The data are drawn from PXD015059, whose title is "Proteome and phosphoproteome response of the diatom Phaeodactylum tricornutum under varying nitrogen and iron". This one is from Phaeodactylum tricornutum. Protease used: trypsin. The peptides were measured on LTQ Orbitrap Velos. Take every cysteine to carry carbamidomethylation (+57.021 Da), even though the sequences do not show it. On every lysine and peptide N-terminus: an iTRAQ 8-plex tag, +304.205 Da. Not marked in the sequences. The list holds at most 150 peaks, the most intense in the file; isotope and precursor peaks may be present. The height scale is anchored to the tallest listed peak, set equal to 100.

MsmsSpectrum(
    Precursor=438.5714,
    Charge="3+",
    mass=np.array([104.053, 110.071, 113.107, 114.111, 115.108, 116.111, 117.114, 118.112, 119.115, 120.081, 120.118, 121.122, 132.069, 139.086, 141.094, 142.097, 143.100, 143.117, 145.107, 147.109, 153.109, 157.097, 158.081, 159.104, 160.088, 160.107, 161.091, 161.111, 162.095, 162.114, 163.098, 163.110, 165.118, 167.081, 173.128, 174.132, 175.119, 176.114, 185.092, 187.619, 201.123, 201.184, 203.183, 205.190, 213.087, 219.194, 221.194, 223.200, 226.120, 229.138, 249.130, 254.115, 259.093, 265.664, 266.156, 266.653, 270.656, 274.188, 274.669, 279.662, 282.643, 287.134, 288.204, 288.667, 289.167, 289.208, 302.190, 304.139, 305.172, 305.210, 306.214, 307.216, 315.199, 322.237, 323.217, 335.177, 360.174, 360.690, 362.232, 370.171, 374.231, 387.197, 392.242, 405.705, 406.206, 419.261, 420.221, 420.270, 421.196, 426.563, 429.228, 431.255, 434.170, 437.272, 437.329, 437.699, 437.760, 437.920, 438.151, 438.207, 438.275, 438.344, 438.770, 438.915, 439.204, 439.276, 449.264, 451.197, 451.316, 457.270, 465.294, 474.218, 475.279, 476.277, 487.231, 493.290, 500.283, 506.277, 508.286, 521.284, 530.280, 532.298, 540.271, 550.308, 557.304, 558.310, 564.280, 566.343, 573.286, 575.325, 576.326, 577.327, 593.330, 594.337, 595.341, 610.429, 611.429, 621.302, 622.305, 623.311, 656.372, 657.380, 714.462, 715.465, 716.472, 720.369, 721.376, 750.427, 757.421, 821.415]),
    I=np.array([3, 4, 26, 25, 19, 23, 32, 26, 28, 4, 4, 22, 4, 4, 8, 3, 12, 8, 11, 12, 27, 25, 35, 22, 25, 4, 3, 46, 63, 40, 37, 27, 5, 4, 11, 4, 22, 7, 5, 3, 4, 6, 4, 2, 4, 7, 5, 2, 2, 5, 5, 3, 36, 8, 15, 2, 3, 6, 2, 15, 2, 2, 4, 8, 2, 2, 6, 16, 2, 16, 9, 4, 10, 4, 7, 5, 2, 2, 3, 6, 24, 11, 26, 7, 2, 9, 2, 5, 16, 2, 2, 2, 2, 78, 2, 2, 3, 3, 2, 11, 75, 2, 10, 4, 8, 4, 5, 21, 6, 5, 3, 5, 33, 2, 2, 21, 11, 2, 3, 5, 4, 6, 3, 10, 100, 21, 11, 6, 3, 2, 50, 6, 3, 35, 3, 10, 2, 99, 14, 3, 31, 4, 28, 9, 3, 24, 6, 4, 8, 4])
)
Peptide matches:
1. STTVGLM(+15.99)ER [99%]
Calculated monoisotopic mass: 1312.6964 Da
Backbone bonds with an ion: 7 of 8
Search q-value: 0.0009
Protein: ABC transporter (PHATRDRAFT_21548, B7G341)
Position in protein: 760-768
Species: Phaeodactylum tricornutum
Observed mass: 1312.692 Da
Identified fragments:
* 104.053 = immonium M
* 113.107 = reporter ion
* 114.111 = reporter ion
* 115.108 = reporter ion
* 116.111 = reporter ion
* 117.114 = reporter ion
* 118.112 = reporter ion
* 119.115 = reporter ion
* 120.118 = reporter ion
* 121.122 = reporter ion
* 175.119 = y1
* 282.643 = y4++
* 287.134 = y2-NH3
* 305.210 = intact tag
* 360.690 = y6++
* 387.197 = y3-CH4SO
* 392.242 = b1
* 434.170 = y3-NH3
* 451.197 = y3
* 465.294 = a2
* 475.279 = b2-H2O
* 493.290 = b2
* 500.283 = y4-CH4SO
* 557.304 = y5-CH4SO
* 558.310 = y5-CH4SO isotope
* 564.280 = y4
* 566.343 = a3
* 576.326 = b3-H2O
* 577.327 = b3-H2O isotope
* 594.337 = b3
* 595.341 = b3 isotope
* 621.302 = y5
* 622.305 = y5 isotope
* 623.311 = y5 2nd isotope
* 656.372 = y6-CH4SO
* 657.380 = y6-CH4SO isotope
* 720.369 = y6
* 721.376 = y6 isotope
* 750.427 = b5
* 757.421 = y7-CH4SO
* 821.415 = y7